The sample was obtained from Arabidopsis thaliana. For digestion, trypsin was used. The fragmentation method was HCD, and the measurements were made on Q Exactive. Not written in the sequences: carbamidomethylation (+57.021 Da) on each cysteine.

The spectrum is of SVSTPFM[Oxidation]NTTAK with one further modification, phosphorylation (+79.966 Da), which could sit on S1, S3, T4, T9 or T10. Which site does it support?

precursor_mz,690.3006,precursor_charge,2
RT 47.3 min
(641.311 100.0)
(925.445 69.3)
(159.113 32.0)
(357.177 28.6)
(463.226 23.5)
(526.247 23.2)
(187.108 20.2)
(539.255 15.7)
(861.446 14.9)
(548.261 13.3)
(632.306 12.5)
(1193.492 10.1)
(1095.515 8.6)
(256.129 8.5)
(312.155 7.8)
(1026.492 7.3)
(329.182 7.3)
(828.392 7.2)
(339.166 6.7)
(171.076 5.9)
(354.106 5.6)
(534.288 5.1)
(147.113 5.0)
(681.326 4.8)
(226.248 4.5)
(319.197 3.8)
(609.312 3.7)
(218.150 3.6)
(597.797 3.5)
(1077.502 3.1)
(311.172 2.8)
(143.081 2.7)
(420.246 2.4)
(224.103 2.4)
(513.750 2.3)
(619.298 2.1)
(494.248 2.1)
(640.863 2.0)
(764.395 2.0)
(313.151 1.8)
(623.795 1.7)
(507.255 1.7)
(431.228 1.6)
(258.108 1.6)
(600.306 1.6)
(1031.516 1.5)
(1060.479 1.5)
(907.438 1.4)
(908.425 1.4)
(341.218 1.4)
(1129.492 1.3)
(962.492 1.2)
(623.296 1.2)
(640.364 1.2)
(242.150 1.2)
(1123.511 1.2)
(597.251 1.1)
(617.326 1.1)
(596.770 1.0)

The modification is located at S3, i.e. SVS[Phospho]TPFM[Oxidation]NTTAK. The signal assigned to b3 at 354.106, y9 2+ at 513.750 and y9 at 1026.492 is compatible with S3 and not with T4. Looking at b2 at 187.108, y10 2+ at 597.251 and y10 at 1193.492, the match is with S3, not with S1. The site that agrees with y8 2+ at 463.226, y8 at 925.445 and y9 at 1026.492 is S3 and not T9.

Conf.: 0.99
Labelled peaks:
ion	m/z
precursor-H3PO4 2+	641.311
y8	925.445
a2	159.113
b4-H3PO4	357.177
y8 2+	463.226
b2	187.108
y8-CH4SO	861.446
y10-H3PO4 2+	548.261
y10	1193.492
y10-H3PO4	1095.515
b3-H3PO4	256.129
y9	1026.492
y7	828.392
b3	354.106
y5	534.288
y1	147.113
y6	681.326
y3	319.197
y2	218.150
y11-H3PO4 2+	597.797
y4	420.246
y9 2+	513.750
y7-CH4SO	764.395
y8-CH4SO 2+	431.228
y8-H2O	907.438
y8-NH3	908.425
y10-CH4SO	1129.492
y9-CH4SO	962.492
y10 2+	597.251
y6-CH4SO	617.326